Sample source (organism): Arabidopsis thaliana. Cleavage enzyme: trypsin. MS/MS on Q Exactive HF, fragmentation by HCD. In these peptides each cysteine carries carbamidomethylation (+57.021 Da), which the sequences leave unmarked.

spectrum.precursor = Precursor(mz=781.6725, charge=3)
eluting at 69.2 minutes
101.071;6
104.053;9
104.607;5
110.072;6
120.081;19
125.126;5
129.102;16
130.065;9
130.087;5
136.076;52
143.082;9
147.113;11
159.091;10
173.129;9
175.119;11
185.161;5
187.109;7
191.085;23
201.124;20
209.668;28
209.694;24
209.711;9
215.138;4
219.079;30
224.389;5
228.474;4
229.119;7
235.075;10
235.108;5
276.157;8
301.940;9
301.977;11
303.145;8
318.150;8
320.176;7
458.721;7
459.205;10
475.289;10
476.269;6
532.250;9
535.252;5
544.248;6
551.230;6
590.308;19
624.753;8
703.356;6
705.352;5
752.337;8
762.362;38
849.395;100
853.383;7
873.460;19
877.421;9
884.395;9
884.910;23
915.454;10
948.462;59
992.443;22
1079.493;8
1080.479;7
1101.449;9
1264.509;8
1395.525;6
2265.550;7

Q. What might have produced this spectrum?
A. SM(ox)VWSHNENYMVSGDDGGTLK
Estimated confidence: fairly confident, 85%
Other candidates: SMVWSHNENYM(ox)VSGDDGGTLK (doubtful, 5%); SMVW(ox)SHNENYMVSGDDGGTLK (doubtful, 5%)

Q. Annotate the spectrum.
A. 849.395 y9 | 948.462 y10 | 136.076 Imm-Y | 762.362 y8 | 201.124 y4-NH3^2+ | 590.308 y6 | 129.102 y1-H2O | 147.113 y1 | 159.091 Imm-W | 475.289 y5 | 235.075 b2 | 1101.449 b9 | 104.053 Imm-M | 1079.493 y11 | 1264.509 b10 | 318.150 int MVS | 187.109 int VS | 551.230 b9^2+ | 110.072 Imm-H | 705.352 y7 | 130.087 y1-NH3 | 215.138 int TL

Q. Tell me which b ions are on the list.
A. b2, b9 and b10.

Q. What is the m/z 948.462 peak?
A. m/z 948.462, ion y10, the last 10 residues (VSGDDGGTLK), charge 1+.